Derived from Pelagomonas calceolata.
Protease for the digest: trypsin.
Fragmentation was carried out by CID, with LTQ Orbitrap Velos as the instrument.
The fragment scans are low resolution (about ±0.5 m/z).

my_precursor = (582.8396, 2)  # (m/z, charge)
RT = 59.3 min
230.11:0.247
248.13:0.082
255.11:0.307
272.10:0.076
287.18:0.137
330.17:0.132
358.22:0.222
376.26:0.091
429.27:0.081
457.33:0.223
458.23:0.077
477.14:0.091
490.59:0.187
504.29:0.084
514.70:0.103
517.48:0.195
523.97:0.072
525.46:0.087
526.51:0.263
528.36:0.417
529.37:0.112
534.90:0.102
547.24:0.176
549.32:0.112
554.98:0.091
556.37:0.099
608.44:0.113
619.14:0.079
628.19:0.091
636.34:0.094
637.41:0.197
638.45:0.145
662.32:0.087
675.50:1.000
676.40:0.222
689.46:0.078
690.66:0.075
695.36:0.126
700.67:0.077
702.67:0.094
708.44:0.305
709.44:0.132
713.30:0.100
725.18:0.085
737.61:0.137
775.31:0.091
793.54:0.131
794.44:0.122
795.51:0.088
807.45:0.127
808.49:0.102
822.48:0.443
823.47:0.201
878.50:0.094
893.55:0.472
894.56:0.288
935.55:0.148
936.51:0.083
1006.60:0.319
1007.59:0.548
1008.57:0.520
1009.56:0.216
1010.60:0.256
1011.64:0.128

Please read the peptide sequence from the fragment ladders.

Converting the precursor at m/z 582.8396 (2+) to neutral mass gives 1163.665 Da.

y-ion ladder, read starting at the C-terminus, from H2O plus a proton (19.018):
y2 272.10: +253.08 = a gap, perhaps P + R
y(n) 637.41: +365.31 = a stretch that the mass alone does not identify
y(n) 708.44: +71.03 = A
y(n) 807.45: +99.01 = V
y(n) 878.50: +71.05 = A
Going from the last y ion to the whole peptide (MH+): 286.17 = G with the terminal +229.16

Start at 1.007 (a proton) and follow the b series from the N-terminus:
b1 287.18: +286.17 = G with the terminal +229.16
b2 358.22: +71.04 = A
b3 457.33: +99.11 = V
b4 528.36: +71.03 = A
b5 675.50: +147.14 = F
b6 822.48: +146.98 = F
b7 893.55: +71.07 = A
Last b -> MH+ - H2O (whole peptide): 253.11 = a gap, perhaps P + R

The steps fix [TMT6plex]-GAVAFFA[gap 253.08], where a mass stands for residues that they leave open.

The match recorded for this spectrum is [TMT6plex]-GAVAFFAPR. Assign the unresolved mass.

- PR: calculated 253.154, observed 253.08
Peptide mass: 1163.665 Da (calculated).

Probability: 99%
Fragment annotation: 675.50 is b5; 893.55 is b7; 822.48 is b6; 528.36 is b4; 708.44 is y6; 894.56 is b7 iso1; 457.33 is b3; 676.40 is b5 iso1; 358.22 is b2; 823.47 is b6 iso1; 637.41 is y5; 287.18 is b1; 709.44 is y6 iso1; 330.17 is a2; 807.45 is y7; 529.37 is b4 iso1; 878.50 is y8; 429.27 is a3; 458.23 is b3 iso1; 272.10 is y2